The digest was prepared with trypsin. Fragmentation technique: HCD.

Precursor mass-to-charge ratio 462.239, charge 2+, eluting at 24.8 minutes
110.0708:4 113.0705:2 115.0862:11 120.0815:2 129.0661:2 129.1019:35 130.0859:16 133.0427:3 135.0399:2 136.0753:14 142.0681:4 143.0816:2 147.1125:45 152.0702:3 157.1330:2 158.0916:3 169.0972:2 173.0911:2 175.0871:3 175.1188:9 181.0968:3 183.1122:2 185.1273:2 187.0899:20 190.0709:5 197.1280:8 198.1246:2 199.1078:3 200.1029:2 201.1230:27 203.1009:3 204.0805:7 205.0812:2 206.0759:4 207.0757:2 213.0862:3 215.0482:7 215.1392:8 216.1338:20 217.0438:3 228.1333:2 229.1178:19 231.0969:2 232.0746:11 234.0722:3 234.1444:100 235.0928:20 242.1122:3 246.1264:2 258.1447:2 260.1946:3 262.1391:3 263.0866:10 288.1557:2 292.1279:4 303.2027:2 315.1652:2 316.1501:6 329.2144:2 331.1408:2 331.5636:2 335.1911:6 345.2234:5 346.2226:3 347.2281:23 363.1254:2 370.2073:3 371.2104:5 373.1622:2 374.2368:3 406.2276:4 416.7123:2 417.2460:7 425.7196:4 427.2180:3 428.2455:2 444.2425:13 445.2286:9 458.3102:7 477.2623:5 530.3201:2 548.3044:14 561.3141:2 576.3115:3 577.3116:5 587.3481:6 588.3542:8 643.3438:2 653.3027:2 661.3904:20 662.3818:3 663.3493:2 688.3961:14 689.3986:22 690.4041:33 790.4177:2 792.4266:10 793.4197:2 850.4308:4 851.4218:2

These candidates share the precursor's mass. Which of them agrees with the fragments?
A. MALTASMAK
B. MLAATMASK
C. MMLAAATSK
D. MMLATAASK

C
In terms of matched b and y ions, the counts are 2 for A, 3 for B, 9 for C and 7 for D.

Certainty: very high
Peak identities: y1-H2O+ 129.1019 | y1-NH3+ 130.0859 | y1+ 147.1125 | y2-H2O+ 216.1338 | y2+ 234.1444 | a2+ 235.0928 | b2+ 263.0866 | internal-AAAT 315.1652 | y3+ 335.1911 | y4+ 406.2276 | y5+ 477.2623 | y6+ 548.3044 | y7+ 661.3904 | y8+ 792.4266